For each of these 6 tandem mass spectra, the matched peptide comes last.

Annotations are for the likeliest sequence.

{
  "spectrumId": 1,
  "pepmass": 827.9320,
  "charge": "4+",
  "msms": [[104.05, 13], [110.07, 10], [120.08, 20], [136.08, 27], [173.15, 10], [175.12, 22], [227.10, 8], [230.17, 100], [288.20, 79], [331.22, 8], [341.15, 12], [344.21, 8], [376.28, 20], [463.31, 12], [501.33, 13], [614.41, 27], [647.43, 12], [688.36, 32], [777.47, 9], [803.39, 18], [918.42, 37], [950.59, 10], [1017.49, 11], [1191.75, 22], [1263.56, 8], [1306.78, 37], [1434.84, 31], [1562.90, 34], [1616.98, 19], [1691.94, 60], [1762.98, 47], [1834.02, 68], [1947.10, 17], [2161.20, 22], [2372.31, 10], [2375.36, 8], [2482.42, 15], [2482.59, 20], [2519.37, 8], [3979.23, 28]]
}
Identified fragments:
* 104.05 = imm(M)
* 136.08 = imm(Y)
* 175.12 = y1
* 230.17 = whole tag
* 288.20 = y2
* 331.22 = b1
* 501.33 = b3
* 614.41 = b4
* 688.36 = y6
* 777.47 = b5
* 803.39 = y7
* 918.42 = y8
* 1017.49 = y9
* 1191.75 = b7
* 1263.56 = y11
* 1306.78 = b8
* 1434.84 = b9
* 1562.90 = b10
* 1691.94 = b11
* 1762.98 = b12
* 1834.02 = b13
* 1947.10 = b14
* 2161.20 = b16
Top candidate: (tmt)-TLGLYGK(tmt)DQQEAALVDMVN(deam)DGVEDLR
P(correct): 99%

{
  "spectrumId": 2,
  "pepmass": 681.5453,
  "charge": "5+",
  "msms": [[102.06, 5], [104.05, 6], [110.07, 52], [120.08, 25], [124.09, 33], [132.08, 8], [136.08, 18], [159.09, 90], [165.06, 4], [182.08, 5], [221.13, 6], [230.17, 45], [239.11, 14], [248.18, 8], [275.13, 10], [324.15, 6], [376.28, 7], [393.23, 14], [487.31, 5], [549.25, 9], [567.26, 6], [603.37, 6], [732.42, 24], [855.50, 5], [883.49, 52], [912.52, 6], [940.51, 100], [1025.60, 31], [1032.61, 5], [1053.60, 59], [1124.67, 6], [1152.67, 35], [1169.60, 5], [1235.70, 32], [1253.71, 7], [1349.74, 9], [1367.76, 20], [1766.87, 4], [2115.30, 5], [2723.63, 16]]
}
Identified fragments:
* 102.06 = imm(E)
* 104.05 = imm(M)
* 110.07 = imm(H)
* 120.08 = imm(F)
* 136.08 = imm(Y)
* 159.09 = imm(W)
* 182.08 = y1
* 230.17 = whole tag
* 239.11 = internal HT
* 275.13 = y4-H2O^2
* 324.15 = internal WH
* 393.23 = b1
* 487.31 = internal EK(tmt)
* 549.25 = y4-H2O
* 567.26 = y4
* 603.37 = b3
* 732.42 = b4
* 1124.67 = a8
* 1152.67 = b8
* 1235.70 = b9-H2O
* 1253.71 = b9
* 1349.74 = b10-H2O
* 1367.76 = b10
* 1766.87 = b13-NH3
Top candidate: (tmt)-YPIEHGIITNWDDMEK(tmt)IWHHTFY
P(correct): 90%

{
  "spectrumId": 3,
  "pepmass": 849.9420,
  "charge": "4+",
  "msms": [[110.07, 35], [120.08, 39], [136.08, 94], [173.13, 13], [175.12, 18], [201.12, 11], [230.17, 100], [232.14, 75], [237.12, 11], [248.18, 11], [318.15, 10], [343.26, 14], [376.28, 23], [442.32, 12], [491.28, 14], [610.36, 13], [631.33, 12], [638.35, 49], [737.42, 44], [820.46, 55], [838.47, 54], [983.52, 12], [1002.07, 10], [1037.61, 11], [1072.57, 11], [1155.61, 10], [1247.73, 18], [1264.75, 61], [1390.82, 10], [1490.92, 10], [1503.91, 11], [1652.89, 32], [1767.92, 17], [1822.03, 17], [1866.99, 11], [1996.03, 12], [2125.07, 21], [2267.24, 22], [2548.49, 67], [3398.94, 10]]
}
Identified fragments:
* 110.07 = imm(H)
* 120.08 = imm(F)
* 136.08 = imm(Y)
* 173.13 = internal VT-CO
* 175.12 = y1
* 201.12 = internal VT
* 230.17 = whole tag
* 232.14 = y2
* 491.28 = b3
* 610.36 = a4
* 638.35 = b4
* 737.42 = b5
* 820.46 = b6-H2O
* 838.47 = b6
* 983.52 = b7-H2O
* 1037.61 = y7
* 1072.57 = b8
* 1155.61 = b9-H2O
* 1247.73 = y9-NH3
* 1264.75 = y9
* 1652.89 = y13
* 1767.92 = y14
* 1866.99 = y15
* 1996.03 = y16
* 2125.07 = y17
Top candidate: (tmt)-GFGFVTYATVEEVDAAMN(deam)ARPHK(tmt)VDGR
P(correct): 99%

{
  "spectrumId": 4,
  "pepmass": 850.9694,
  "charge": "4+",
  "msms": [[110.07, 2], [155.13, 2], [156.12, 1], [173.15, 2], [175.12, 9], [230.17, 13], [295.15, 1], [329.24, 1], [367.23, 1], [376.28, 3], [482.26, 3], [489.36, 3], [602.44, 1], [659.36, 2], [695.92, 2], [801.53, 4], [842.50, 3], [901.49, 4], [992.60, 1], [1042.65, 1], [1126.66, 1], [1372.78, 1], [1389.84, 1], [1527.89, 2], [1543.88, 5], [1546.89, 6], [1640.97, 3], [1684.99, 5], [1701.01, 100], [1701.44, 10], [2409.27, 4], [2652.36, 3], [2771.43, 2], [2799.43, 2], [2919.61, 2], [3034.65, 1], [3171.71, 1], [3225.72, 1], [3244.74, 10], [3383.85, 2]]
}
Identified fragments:
* 110.07 = imm(H)
* 230.17 = whole tag
* 367.23 = b1
* 376.28 = y1
* 482.26 = b2
* 489.36 = y2
* 602.44 = y3
* 992.60 = y6
* 2409.27 = b16
* 2652.36 = b18
* 2771.43 = a19
* 2799.43 = b19
* 2919.61 = y20
* 3034.65 = y21
Top candidate: (tmt)-HN(deam)GTGGK(tmt)SIYGEK(tmt)FEDENFILK(tmt)
P(correct): 90%

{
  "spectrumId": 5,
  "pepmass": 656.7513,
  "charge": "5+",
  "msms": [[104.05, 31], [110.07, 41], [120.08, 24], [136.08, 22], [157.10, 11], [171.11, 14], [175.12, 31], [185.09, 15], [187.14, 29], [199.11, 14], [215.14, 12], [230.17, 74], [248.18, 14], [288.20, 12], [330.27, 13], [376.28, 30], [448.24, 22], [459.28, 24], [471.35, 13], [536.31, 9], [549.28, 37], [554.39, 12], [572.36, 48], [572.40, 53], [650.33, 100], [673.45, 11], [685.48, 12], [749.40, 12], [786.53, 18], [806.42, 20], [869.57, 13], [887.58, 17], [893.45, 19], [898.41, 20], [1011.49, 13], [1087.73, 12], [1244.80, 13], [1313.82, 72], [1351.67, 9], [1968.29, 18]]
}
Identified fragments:
* 104.05 = imm(M)
* 110.07 = imm(H)
* 136.08 = imm(Y)
* 157.10 = internal GV
* 171.11 = internal TP-CO
* 175.12 = y1
* 187.14 = a2
* 199.11 = internal TP
* 215.14 = b2
* 230.17 = whole tag
* 288.20 = y2
* 448.24 = y3
* 471.35 = internal LK(tmt)
* 549.28 = y4
* 554.39 = b3-H2O
* 572.40 = b3
* 650.33 = y5
* 673.45 = internal K(tmt)LTT
* 685.48 = b4
* 749.40 = y6
* 786.53 = b5
* 806.42 = y7
* 869.57 = b6-H2O
* 887.58 = b6
* 893.45 = y8
Top candidate: TLK(tmt)LTTPTYGDLNHLVSATMSGVTTC(cam)LR
P(correct): 90%

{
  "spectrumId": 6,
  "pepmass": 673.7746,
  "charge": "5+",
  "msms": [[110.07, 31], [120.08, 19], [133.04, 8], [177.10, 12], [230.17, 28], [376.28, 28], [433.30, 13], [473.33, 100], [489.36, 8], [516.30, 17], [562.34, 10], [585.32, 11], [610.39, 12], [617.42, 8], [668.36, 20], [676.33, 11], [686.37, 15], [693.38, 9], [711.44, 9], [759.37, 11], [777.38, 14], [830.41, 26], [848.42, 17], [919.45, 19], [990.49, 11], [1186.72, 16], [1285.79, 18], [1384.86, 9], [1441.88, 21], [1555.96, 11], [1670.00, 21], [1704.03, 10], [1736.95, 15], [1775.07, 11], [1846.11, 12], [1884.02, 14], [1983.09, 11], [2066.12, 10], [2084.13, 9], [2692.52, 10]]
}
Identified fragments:
* 133.04 = imm(C(cam))
* 230.17 = whole tag
* 376.28 = y1
* 433.30 = y2
* 562.34 = y3
* 693.38 = y4
* 1186.72 = b8
* 1285.79 = b9
* 1384.86 = b10
* 1441.88 = b11
* 1670.00 = b13
Top candidate: (tmt)-ASEAIK(tmt)GAVVGIDLGTTNSC(cam)VAVMEGK(tmt)
P(correct): 90%

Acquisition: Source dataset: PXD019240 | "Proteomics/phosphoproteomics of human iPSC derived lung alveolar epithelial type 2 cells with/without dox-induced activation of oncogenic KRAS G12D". The sample analysed here came from Homo sapiens. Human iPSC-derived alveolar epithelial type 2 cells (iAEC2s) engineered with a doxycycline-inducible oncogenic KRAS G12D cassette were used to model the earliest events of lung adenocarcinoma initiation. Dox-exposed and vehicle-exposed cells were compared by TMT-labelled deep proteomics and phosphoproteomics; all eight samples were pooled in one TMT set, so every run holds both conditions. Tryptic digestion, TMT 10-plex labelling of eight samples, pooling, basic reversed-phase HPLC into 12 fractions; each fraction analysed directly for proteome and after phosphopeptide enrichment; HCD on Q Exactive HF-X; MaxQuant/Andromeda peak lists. Cleaved with trypsin. What were the spectra measured on? Q Exactive HF-X. These are deconvoluted peaks, so an ion of higher charge, the precursor included, can appear at its 1+ m/z.